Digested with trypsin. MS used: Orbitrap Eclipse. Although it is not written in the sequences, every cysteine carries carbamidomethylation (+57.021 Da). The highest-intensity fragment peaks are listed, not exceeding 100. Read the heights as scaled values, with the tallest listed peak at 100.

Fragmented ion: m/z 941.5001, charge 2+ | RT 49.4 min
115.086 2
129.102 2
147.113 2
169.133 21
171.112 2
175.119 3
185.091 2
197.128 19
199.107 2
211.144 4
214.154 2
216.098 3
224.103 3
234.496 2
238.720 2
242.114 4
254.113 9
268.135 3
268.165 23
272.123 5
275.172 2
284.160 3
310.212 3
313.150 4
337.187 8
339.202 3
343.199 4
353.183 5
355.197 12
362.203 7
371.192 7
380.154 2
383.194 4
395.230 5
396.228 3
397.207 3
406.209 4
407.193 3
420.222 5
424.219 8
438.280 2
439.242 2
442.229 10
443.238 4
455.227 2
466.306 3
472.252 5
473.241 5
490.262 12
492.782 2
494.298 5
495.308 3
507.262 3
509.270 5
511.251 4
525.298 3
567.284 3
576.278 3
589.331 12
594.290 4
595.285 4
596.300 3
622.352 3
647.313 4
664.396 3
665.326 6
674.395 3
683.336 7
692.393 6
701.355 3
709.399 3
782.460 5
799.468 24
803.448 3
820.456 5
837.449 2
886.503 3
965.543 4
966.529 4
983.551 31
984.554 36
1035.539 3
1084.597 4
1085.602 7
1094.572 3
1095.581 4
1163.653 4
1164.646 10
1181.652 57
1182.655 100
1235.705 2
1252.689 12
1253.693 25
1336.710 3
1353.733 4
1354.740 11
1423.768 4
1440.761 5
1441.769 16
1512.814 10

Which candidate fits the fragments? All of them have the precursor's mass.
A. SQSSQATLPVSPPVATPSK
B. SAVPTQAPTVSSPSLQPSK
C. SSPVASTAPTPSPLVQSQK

Answer: C, SSPVASTAPTPSPLVQSQK. The matched b and y ions number 2 for A, 3 for B and 17 for C.

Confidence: 0.99
Fragment annotation:
m/z 129.102: y1-H2O
m/z 147.113: y1
m/z 254.113: b3-H2O
m/z 268.165: internal PVA
m/z 272.123: b3
m/z 275.172: y2
m/z 284.160: internal SPV
m/z 310.212: internal PLV
m/z 343.199: a4
m/z 353.183: b4-H2O
m/z 355.197: internal SPVA
m/z 362.203: y3
m/z 371.192: b4
m/z 383.194: internal PTPS
m/z 395.230: internal PSPL
m/z 424.219: b5-H2O
m/z 442.229: b5
m/z 472.252: y4-H2O
m/z 473.241: y4-NH3
m/z 490.262: y4
m/z 494.298: internal PSPLV
m/z 511.251: b6-H2O
m/z 589.331: y5
m/z 622.352: internal PSPLVQ
m/z 683.336: b8-H2O
m/z 701.355: b8
m/z 799.468: y7
m/z 886.503: y8
m/z 965.543: y9-H2O
m/z 966.529: y9-NH3
m/z 983.551: y9
m/z 984.554: y9 13C
m/z 1084.597: y10
m/z 1163.653: y11-H2O
m/z 1181.652: y11
m/z 1252.689: y12
m/z 1336.710: y13-NH3
m/z 1353.733: y13
m/z 1440.761: y14